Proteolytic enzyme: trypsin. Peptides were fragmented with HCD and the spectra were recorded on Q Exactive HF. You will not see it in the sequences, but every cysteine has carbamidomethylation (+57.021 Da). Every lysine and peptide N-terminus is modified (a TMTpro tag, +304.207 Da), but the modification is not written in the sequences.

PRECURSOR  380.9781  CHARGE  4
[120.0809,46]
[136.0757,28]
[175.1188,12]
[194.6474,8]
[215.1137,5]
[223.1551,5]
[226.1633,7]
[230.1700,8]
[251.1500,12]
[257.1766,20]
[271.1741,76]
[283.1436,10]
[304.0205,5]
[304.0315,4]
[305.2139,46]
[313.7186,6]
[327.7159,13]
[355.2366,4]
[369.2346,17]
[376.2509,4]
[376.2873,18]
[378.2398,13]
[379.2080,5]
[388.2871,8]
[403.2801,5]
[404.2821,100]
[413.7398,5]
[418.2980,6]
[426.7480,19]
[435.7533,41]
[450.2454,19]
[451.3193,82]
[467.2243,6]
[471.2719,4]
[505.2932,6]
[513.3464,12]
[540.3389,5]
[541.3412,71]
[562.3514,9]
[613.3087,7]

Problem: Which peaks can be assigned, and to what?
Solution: int HL-CO at 223.1551, y1++ at 226.1633, int HL at 251.1500, b2++ at 271.1741, whole tag at 305.2139, b3++ at 327.7159, b4-H2O++ at 369.2346, a1 at 376.2873, b4++ at 378.2398, b1 at 404.2821, b5-H2O++ at 426.7480, b5++ at 435.7533, y1 at 451.3193, int HLTD at 467.2243, b6++ at 471.2719, a2 at 513.3464, b2 at 541.3412, y2-H2O at 562.3514

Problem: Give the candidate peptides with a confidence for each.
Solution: VHLTDAEK
Confidence in the match: 99%
Also possible: n/a